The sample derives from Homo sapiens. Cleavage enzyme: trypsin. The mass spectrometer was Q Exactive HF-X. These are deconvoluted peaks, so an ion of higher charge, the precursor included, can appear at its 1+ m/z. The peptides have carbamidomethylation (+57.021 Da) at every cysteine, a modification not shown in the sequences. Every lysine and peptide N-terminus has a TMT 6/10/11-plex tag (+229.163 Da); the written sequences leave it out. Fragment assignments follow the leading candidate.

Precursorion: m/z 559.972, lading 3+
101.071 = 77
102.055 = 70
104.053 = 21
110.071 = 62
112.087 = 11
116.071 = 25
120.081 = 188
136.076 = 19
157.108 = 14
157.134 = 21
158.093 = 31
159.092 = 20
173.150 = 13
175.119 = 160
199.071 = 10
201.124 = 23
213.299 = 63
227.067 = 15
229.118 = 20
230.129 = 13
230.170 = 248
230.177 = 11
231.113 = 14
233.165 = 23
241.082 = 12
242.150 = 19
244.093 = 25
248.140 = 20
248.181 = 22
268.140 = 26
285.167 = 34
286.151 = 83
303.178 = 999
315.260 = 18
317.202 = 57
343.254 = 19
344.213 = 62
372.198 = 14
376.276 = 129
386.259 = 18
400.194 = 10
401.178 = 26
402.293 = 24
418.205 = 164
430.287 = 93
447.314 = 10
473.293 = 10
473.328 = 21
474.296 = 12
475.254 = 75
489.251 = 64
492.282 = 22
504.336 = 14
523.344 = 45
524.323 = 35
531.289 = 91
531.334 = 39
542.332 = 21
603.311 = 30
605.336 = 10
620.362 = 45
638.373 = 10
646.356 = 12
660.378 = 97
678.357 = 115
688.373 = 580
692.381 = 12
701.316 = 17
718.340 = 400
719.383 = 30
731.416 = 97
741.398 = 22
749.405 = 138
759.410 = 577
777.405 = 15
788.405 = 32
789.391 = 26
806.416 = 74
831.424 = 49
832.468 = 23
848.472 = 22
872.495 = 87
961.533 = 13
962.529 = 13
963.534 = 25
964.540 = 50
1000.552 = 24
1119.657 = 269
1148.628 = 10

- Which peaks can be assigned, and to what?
  y1 (175.12), y2 (303.18), y3 (418.21), y4 (531.29), y5 (678.36), y6 (806.42), b1 (317.20), b2 (430.29), b4 (688.37), b5 (759.41), b6 (872.50), b7 (1000.55), y1-H2O (157.11), y1-NH3 (158.09), y2-H2O (285.17), y2-NH3 (286.15), y3-H2O (400.19), y3-NH3 (401.18), y6-NH3 (789.39), b5-H2O (741.40), a2 (402.29), a3 (531.33), a4 (660.38), a5 (731.42), int IN(deam)-CO (201.12), int IN(deam) (229.12), int IQ (242.15), int N(deam)Q (244.09), immonium Q (101.07), immonium E (102.06), immonium R-NH3 (112.09), immonium F (120.08), whole tag (230.17)

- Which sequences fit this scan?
  SLEEAIQFIN(deam)QR
Confidence: confident
Runners-up: -

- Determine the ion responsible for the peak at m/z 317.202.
  The annotation at m/z 317.202 is b1, which stands for the first residue (S), charge 1+.

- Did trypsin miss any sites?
  There are none.